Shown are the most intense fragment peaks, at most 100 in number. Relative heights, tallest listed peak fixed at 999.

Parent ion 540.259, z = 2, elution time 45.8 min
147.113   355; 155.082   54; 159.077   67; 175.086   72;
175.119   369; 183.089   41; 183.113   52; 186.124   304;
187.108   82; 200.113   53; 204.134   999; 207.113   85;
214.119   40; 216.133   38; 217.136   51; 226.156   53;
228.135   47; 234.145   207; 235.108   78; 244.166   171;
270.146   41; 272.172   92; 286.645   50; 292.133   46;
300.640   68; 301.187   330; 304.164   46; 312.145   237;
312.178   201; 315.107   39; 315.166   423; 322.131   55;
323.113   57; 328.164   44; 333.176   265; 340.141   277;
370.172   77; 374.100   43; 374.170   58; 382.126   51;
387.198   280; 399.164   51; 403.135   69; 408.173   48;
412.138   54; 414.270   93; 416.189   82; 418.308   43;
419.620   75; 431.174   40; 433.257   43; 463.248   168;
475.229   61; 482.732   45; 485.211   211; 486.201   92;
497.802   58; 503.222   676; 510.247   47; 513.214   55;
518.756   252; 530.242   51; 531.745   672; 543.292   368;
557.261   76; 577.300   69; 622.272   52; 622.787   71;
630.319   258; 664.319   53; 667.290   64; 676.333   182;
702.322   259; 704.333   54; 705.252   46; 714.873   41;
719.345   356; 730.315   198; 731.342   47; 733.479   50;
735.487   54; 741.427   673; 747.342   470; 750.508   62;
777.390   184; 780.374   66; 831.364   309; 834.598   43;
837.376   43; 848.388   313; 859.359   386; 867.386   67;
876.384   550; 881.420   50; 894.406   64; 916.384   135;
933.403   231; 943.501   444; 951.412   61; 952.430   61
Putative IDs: {"[Carbamyl]-RSESPFEGK": 0.85}
Mods: carbamylation on the N-terminus
Chemical formula: C45H70N14O17
Calculated mass: 1078.5043 Da
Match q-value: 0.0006
Order not shown by the fragments: S2-E3
Ion assignments: 147.11 = y1+ +K; 204.13 = y2+ +G; 333.18 = y3+ +E; 577.30 = y5+ +PF; 664.32 = y6+ +S; 200.11 = b1+ +[Carbamyl]-R; 416.19 = b3+ +SE; 503.22 = b4+ +S; 300.64 = b5++ +P; 747.34 = b6+ +F; 374.17 = b6++; 876.38 = b7+ +E; 933.40 = b8+ +G; 186.12 = y2-H2O+; 187.11 = y2-NH3+; 315.17 = y3-H2O+; 399.16 = b3-NH3+; 485.21 = b4-H2O+; 486.20 = b4-NH3+; 730.32 = b6-NH3+; 859.36 = b7-NH3+; 916.38 = b8-NH3+; 475.23 = a4+; 719.35 = a6+; 848.39 = a7+; 531.75 = precursor-NH3++

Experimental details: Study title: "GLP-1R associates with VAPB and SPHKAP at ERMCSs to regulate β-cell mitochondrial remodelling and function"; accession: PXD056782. Sampled organism(s): Rattus norvegicus. Digested with trypsin. The peptide ions were fragmented by HCD; the mass spectrometer was Q Exactive.